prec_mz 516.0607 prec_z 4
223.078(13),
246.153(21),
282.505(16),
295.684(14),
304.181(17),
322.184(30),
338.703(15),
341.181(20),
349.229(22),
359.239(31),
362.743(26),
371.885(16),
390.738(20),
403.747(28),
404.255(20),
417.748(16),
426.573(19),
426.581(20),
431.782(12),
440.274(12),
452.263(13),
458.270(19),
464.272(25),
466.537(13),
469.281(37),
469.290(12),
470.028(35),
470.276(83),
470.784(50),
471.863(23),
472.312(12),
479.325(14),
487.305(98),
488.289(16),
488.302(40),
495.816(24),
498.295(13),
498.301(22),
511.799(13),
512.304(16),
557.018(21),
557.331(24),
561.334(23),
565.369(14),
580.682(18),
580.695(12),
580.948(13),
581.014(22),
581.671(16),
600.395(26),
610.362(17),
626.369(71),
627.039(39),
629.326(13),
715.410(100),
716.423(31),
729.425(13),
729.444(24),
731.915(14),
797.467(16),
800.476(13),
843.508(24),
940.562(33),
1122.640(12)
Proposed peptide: AIHAKRVTIMPKDIQLAR
ID confidence: confident, 99%
Modifications: none; Calculated monoisotopic mass: 2060.2041 Da; Intensity explained: 47%; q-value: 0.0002
Peak assignments: y2 at 246.153, b3-H2O at 304.181, b3 at 322.184, internal-PKD at 341.181, y3 at 359.239, y4-H2O at 469.290, y16⁴⁺ at 470.028, y4-NH3 at 470.276, y8²⁺ at 470.784, y4 at 487.305, b9²⁺ at 495.816, y17⁴⁺ at 498.301, parent-NH3⁴⁺ at 511.799, b10²⁺ at 561.334, y15³⁺ at 580.682, y15³⁺ M+1 at 581.014, y16³⁺ at 626.369, y6 at 715.410, y7 at 843.508, y8 at 940.562

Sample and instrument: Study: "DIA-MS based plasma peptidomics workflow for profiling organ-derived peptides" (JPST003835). Biological source: Mus musculus. Recorded for this sample: material: kidney; extract: endogenous peptide extract. The experiment did not involve protease digestion of the sample. Instrument = timsTOF HT.